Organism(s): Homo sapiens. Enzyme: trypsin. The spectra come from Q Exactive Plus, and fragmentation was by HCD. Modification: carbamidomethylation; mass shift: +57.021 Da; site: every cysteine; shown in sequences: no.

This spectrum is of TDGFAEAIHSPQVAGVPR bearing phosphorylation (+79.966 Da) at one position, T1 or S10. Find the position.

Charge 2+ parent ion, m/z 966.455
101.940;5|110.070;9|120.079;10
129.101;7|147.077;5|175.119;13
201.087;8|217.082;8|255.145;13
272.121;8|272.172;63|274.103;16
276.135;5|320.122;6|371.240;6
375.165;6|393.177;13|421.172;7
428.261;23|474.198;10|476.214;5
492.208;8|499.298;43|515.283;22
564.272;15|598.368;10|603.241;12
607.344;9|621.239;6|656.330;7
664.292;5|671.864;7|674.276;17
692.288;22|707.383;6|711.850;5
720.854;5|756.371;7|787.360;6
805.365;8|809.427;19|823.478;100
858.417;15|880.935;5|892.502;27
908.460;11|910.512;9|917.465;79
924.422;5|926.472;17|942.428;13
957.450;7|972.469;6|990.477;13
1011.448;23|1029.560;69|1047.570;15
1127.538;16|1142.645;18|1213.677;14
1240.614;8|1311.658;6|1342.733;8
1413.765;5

It is on S10, making the peptide TDGFAEAIHS[+79.9663]PQVAGVPR. Agreement with b3 at 274.103, b7 at 692.288 and y10 at 1127.538 is found for S10 but not for T1.

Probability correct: 99%
Annotation: 110.07 [imm H], 120.08 [imm F], 175.12 [y1], 201.09 [int. AE], 217.08 [b2], 255.15 [y2-NH3], 272.12 [int. AEA], 272.17 [y2], 274.10 [b3], 276.14 [int. GFA], 320.12 [int. DGF], 371.24 [y3], 393.18 [a4], 421.17 [b4], 428.26 [y4], 474.20 [b5-H2O], 492.21 [b5], 499.30 [y5], 515.28 [y10-H3PO4²⁺], 564.27 [y10²⁺], 598.37 [y6], 603.24 [b6-H2O], 607.34 [y12-H3PO4²⁺], 656.33 [y12²⁺], 664.29 [a7], 671.86 [y13-H3PO4²⁺], 674.28 [b7-H2O], 692.29 [b7], 707.38 [y14-H3PO4²⁺], 711.85 [y13-H2O²⁺], 720.85 [y13²⁺], 756.37 [y14²⁺], 787.36 [b8-H2O], 805.37 [b8], 809.43 [y16-H3PO4²⁺], 823.48 [y8], 858.42 [y16²⁺], 892.50 [y9-H3PO4], 917.47 [precursor-H3PO4²⁺], 924.42 [b9-H2O], 942.43 [b9], 957.45 [precursor-H2O²⁺], 972.47 [y9-H2O], 990.48 [y9], 1011.45 [b10-H3PO4], 1029.56 [y10-H3PO4], 1127.54 [y10], 1142.65 [y11-H3PO4], 1213.68 [y12-H3PO4], 1240.61 [y11], 1311.66 [y12], 1342.73 [y13-H3PO4], 1413.77 [y14-H3PO4]